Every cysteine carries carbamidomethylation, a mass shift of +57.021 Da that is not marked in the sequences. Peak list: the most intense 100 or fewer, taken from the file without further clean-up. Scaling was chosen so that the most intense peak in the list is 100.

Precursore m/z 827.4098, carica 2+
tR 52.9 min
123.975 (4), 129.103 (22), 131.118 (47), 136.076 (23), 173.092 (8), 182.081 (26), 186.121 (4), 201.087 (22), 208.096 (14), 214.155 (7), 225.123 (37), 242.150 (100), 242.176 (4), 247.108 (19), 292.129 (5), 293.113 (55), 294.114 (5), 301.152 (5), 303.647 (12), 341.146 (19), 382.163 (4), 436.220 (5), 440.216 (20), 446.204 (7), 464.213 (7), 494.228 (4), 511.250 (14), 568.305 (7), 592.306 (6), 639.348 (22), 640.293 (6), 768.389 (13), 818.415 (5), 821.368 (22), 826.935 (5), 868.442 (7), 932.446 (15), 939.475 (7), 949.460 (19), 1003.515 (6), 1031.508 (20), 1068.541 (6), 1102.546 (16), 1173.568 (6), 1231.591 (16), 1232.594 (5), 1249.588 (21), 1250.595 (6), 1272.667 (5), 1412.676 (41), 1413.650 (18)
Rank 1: IQYGGSVKPENVAEY
Match confidence: confident, 99%
Mods: none
Chemical formula: C74H112N18O25
Precursor error: +0.3 ppm
Matched intensity: 67%
Backbone bonds with an ion: 7 of 14
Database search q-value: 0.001
Protein: Triosephosphate isomerase (tpiA, P72484)
Measured neutral mass: 1652.805 Da
Termini: one end was not made by the enzyme
Ions assigned:
ion	m/z
Y immonium	136.076
int AE-28	173.092
y1	182.081
int AE	201.087
a2	214.155
b2-17	225.123
b2	242.150
int QY	292.129
y2-18	293.113
y2-18 isotope	294.114
int GGSV	301.152
int PEN	341.146
y3	382.163
int PENV	440.216
int PENVA	511.250
int PENVAE	640.293
precursor-18^2+	818.415
y7	821.368
y8-17	932.446
y8	949.460
y9-17	1031.508
b11	1173.568
y12-18	1231.591
y12-18 isotope	1232.594
y12	1249.588
y12 isotope	1250.595
b12	1272.667
y13	1412.676

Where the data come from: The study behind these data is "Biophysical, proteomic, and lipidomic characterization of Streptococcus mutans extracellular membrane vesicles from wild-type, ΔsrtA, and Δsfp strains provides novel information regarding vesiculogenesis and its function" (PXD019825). Species sampled: Streptococcus mutans serotype C. The sample: material: cytoplasmic membrane; medium: Terleckyj defined medium; genotype: sfp deletion. Digestion of the proteins employed trypsin. The instrument in this experiment was Q Exactive HF.